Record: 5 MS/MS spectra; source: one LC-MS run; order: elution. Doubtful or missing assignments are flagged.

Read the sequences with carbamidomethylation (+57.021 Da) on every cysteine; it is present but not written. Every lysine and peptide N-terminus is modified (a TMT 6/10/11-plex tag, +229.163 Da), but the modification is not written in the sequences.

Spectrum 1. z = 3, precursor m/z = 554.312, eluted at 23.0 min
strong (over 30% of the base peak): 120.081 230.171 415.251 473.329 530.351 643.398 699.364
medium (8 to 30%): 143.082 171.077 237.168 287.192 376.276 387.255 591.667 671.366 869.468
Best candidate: GFPGQDGLQGPK picked at isotope +2, probability 0.65
Fragment annotation:
699.36: b5-17
120.08: imm F
230.17: tag ion
473.33: y2
530.35: y3
376.28: y1
237.17: y2^2+
287.19: b1

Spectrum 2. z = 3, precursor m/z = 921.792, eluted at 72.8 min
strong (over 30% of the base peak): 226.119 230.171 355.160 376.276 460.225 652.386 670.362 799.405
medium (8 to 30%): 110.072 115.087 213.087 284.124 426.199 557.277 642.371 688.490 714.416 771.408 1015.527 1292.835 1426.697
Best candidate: DDPIEPQQ(deam)AIPDAQSFEFEK, probability 0.40; DDPIEPQ(deam)QAIPDAQSFEFEK, probability 0.35; DDPIEPQQAIPDAQSFEFEK picked at isotope +1, probability 0.10; DDPIEPQQAIPDAQ(deam)SFEFEK, probability 0.10
Deamidation and a 13C precursor both add about 1 Da.
Fragment annotation, assuming the first:
799.41: b5
460.23: b2
670.36: b4
376.28: y1
226.12: int. PQ
355.16: int. EPQ
230.17: tag ion
652.39: y3
557.28: b3
771.41: a5
426.20: int. PQQ(deam)A
1426.70: y10
642.37: a4
1015.53: y6
213.09: int. DP
284.12: int. PDA

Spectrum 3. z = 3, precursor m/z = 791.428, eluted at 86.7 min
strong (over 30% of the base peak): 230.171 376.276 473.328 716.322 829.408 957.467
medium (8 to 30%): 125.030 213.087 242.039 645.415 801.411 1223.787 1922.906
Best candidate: GCPDGIQPDMLISLTAPK picked at isotope +1, probability 0.90
Fragment annotation:
473.33: y2
957.47: b7
230.17: tag ion
716.32: b5
829.41: b6
376.28: y1
213.09: int. PD
801.41: a6
645.42: y4

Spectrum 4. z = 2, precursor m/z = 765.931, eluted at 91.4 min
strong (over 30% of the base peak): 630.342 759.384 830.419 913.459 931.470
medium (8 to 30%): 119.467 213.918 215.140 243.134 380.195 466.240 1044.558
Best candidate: GAGTNEATIIEIL, probability 0.90
Fragment annotation:
913.46: b8-18
630.34: b5
931.47: b8
830.42: b7
759.38: b6
1044.56: b9
215.14: int. TI
243.13: int. IE

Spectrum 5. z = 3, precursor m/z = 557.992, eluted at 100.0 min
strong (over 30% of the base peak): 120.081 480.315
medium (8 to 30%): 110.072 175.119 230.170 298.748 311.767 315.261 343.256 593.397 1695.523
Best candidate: LHLIFDGIGAMVR picked at isotope +1, probability 0.80
Fragment annotation:
480.32: b2
120.08: imm F
230.17: tag ion
593.40: b3
343.26: b1
315.26: a1
175.12: y1
110.07: imm H

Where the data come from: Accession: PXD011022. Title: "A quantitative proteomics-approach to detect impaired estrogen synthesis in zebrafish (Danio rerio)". The sample was prepared from Danio rerio. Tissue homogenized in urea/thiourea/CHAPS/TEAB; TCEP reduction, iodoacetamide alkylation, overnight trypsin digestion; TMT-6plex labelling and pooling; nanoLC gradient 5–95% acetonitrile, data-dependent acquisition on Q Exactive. Recorded for this sample: material: testis; time: 21 days exposure. The sample was digested using trypsin. Acquisition was done on Q Exactive.